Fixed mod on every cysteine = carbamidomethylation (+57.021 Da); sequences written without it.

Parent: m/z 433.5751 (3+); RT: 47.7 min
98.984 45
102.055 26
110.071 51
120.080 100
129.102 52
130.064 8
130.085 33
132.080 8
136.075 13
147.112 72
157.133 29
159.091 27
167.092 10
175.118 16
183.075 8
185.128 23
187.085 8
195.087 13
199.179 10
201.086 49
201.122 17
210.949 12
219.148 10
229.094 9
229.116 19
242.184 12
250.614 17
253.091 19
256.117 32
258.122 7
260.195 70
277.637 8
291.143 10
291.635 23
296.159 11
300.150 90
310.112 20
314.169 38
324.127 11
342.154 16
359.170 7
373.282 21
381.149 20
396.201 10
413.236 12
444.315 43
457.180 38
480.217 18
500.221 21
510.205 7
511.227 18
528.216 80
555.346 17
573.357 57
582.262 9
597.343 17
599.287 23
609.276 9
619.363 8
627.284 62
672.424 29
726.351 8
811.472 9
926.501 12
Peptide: FGHDAVVEALLK (prob. 99%)
Modifications: none | Molecular formula: C60H95N15O17 | Precursor error: +0.3 ppm | Explained intensity: 72% | Bonds covered: 9 of 11 | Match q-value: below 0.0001 | From protein: Ankyrin (PHATRDRAFT_8058, B7G1K0) | Residues: 51-62 | Species: Phaeodactylum tricornutum | Neutral mass: 1297.703 Da
Identified fragments: 102.055: imm. E | 110.071: imm. H | 120.080: imm. F | 129.102: y(1)-H2O | 130.085: y(1)-NH3 | 147.112: y(1) | 157.133: internal-AL-CO | 167.092: internal-GH-CO | 183.075: internal-EA-H2O | 185.128: internal-AL | 187.085: b(2)-H2O | 195.087: internal-GH | 201.086: internal-EA | 201.122: internal-VE-CO | 229.094: b(4)²⁺ | 229.116: internal-VE | 242.184: y(2)-H2O | 253.091: internal-HD | 260.195: y(2) | 296.159: internal-EAL-H2O | 310.112: internal-GHD | 314.169: internal-EAL | 324.127: internal-HDA | 342.154: b(3) | 373.282: y(3) | 381.149: internal-GHDA | 413.236: internal-VEAL | 444.315: y(4) | 457.180: b(4) | 500.221: a(5) | 510.205: b(5)-H2O | 528.216: b(5) | 555.346: y(5)-H2O | 573.357: y(5) | 599.287: a(6) | 609.276: b(6)-H2O | 627.284: b(6) | 672.424: y(6) | 726.351: b(7)

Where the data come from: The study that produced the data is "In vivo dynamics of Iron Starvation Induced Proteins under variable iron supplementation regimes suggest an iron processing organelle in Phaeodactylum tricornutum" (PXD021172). Species of origin: Phaeodactylum tricornutum. Proteins were digested with trypsin. What were the spectra measured on? Q Exactive Plus.